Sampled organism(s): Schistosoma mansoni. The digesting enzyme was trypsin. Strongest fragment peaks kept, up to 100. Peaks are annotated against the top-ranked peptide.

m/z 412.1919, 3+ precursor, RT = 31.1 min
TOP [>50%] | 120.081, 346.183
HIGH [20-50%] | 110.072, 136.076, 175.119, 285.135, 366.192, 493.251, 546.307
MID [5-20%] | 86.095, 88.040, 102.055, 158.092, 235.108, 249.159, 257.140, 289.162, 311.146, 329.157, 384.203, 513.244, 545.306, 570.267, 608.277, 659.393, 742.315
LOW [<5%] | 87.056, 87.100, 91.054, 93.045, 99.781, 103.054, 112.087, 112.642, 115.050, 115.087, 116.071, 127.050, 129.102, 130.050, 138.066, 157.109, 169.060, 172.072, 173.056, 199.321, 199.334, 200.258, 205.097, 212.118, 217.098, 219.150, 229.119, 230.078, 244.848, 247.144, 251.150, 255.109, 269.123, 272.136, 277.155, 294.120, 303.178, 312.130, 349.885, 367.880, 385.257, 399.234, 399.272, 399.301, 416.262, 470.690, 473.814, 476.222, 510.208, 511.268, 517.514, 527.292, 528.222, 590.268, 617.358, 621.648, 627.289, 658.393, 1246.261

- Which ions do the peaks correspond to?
  y1+ 175.119, y2+ 289.162, y3+ 346.183, y4+ 493.251, y5+ 608.277, b2+ 285.135, b3+ 384.203, b4+ 513.244, b5+ 570.267, b6+ 627.289, b7+ 742.315, y1-H2O+ 157.109, y1-NH3+ 158.092, y2-NH3+ 272.136, y3-NH3+ 329.157, y4-NH3+ 476.222, y5-H2O+ 590.268, b3-H2O+ 366.192, a2+ 257.140, int. GG 115.050, int. GN 172.072, int. GD 173.056, int. FG 205.097, int. FV-CO 219.150, int. VE 229.119, int. GGD 230.078, int. FV 247.144, immonium N 87.056, immonium D 88.040, immonium E 102.055, immonium H 110.072, immonium R-NH3 112.087, immonium F 120.081

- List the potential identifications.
  HFVEGGDFGNR 99%